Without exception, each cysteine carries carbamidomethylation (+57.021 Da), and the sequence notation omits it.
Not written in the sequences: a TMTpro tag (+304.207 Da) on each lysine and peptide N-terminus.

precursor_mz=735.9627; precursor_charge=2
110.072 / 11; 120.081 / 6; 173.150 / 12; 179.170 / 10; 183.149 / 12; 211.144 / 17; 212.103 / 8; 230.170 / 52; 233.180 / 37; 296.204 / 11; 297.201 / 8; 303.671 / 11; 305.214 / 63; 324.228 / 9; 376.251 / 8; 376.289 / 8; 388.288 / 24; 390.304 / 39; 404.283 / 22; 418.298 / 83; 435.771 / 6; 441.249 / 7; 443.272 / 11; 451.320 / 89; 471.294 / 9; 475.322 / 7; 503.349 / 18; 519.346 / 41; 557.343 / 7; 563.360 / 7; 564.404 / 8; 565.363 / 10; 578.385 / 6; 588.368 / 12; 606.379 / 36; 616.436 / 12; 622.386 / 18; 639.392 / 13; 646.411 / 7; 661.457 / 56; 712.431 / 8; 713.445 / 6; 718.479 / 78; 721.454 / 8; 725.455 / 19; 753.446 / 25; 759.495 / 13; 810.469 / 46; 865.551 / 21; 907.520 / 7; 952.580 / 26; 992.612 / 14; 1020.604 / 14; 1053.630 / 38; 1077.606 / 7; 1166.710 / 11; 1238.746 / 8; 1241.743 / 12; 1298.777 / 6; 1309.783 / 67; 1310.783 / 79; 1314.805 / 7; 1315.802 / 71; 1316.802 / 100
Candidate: LTSFGPLK
Confidence: 99%
Alternatives: -
Mods: only the fixed ones | Monoisotopic mass: 1469.9103 Da | Error: +0.4 ppm | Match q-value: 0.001 | Taxon: Homo sapiens | Residues whose order the peaks leave open: none
Annotation: {"imm(F)": 120.081, "int PL-CO": 183.149, "int PL": 211.144, "whole tag": 305.214, "a1": 390.304, "b1": 418.298, "y1": 451.320, "b2": 519.346, "y2": 564.404, "a3": 578.385, "b3-H2O": 588.368, "b3": 606.379, "y3": 661.457, "y4": 718.479, "a4": 725.455, "b4": 753.446, "b5": 810.469, "y5": 865.551, "b6": 907.520, "y6": 952.580, "a7": 992.612, "b7": 1020.604, "y7": 1053.630}

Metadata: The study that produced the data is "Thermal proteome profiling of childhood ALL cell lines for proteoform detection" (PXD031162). Derived from Homo sapiens. Recorded for this sample: material: cells; health: childhood B cell precursor acute lymphoblastic leukemia; extract: soluble protein after heat treatment; fraction: 56. Cleaved with trypsin. Instrument: Q Exactive HF, HCD.